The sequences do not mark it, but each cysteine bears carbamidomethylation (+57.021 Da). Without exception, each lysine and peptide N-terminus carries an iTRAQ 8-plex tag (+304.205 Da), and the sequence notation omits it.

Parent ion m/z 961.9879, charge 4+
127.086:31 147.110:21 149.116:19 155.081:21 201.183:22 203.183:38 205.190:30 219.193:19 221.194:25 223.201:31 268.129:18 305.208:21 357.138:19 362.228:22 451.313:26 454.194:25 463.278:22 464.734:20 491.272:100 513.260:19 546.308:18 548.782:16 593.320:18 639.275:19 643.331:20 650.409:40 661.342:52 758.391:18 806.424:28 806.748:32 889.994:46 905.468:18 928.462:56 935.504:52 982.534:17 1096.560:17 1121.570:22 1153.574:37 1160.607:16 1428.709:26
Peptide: GEP[+15.9949]GPP[+15.9949]GPAGFAGPP[+15.9949]GADGQPGAKGEP[+15.9949]GDAGAK
Certainty: 35%
Other contenders: n/a
Assigned peaks: 491.272 b_2, 928.462 b_7, 935.504 y_7, 661.342 b_4, 889.994 y_13 2+, 650.409 y_4, 1153.574 b_10, 127.086 int(GP-CO), 806.424 y_20 3+, 1428.709 b_13, 451.313 y_1, 454.194 int(PP[+15.9949]GAD), 362.228 b_1, 1121.570 y_9, 463.278 a_2, 155.081 int(GP), 643.331 b_4-H2O, 357.138 int(P[+15.9949]GAD), 268.129 int(P[+15.9949]GP), 758.391 b_5, 982.534 y_15 2+, 1096.560 b_9, 1160.607 y_19 2+

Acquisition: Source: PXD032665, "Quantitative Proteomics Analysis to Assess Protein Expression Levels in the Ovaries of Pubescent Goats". This one is from Capra hircus. Conditions of this sample: strain: Anhui white goat; material: ovary; itraq mix: prepubertal and pubertal ovaries. enzyme=trypsin. The mass spectrometer used for acquisition was Q Exactive HF.